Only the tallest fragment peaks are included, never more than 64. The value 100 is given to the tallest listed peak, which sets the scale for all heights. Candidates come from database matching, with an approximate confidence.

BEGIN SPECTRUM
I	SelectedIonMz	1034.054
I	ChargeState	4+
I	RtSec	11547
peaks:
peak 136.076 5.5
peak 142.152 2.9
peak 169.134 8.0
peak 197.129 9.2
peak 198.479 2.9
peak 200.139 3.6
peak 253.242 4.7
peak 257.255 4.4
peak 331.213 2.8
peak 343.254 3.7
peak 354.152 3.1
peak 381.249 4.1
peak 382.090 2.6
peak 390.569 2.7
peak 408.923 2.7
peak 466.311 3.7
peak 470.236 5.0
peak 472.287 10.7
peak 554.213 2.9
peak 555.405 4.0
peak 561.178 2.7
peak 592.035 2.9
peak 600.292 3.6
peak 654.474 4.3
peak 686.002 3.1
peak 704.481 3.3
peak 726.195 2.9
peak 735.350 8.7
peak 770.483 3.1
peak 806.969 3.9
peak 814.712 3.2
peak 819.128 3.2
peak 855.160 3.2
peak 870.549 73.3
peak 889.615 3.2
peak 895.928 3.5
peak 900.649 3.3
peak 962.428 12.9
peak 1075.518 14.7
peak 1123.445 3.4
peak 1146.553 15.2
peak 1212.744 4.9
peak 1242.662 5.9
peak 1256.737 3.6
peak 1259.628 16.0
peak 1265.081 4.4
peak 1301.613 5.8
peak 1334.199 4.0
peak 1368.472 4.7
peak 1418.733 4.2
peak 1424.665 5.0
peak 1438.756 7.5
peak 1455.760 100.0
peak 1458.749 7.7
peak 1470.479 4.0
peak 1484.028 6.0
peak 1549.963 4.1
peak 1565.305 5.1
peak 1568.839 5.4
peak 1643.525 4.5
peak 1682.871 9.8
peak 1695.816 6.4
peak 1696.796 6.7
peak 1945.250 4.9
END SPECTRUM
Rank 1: (+229.16)-LLVVTDPRTDHQPVTEASYVNIPVIALC(+57.02)NTDSPLR
Estimated confidence: 90%
Competing matches: none in contention
Modifications: a TMT 6/10/11-plex tag on the N-terminus and carbamidomethylation on C28 | Calculated monoisotopic mass: 4132.1830 Da | Matched intensity: 62% | Bonds covered: 12 of 34 | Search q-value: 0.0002 | From protein: Small ribosomal subunit protein uS2 (MGAL_10B014739, A0A8B6EKC0) | Measured neutral mass: 4132.187 Da
Annotation: 136.076 is Imm-Y | 169.134 is PV-CO internal | 197.129 is PV internal | 343.254 is b1 | 381.249 is PVIA internal | 470.236 is TDPR internal | 472.287 is y4 | 555.405 is b3 | 654.474 is b4 | 735.350 is PRTDHQ internal | 870.549 is b6 | 962.428 is y8 | 1075.518 is y9 | 1146.553 is y10 | 1259.628 is y11 | 1455.760 is y13 | 1568.839 is y14 | 1682.871 is y15

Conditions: Sample source (organism): Mytilus galloprovincialis. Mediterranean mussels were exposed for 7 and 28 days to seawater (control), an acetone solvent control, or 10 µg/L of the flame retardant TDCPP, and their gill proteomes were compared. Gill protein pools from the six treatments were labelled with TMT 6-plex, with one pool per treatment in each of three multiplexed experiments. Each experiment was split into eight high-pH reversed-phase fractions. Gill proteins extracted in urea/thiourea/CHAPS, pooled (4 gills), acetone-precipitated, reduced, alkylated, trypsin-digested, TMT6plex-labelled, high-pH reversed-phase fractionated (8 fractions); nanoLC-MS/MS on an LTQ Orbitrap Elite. Recorded for this sample: run type: fraction series; material: gills; mixed conditions: control, solvent control (acetone) and TDCPP 10 µg/L at 7 and 28 days; extract: high pH reversed-phase peptide fraction; fraction: fraction 6. Protease: trypsin. The measurements were made on LTQ Orbitrap Elite.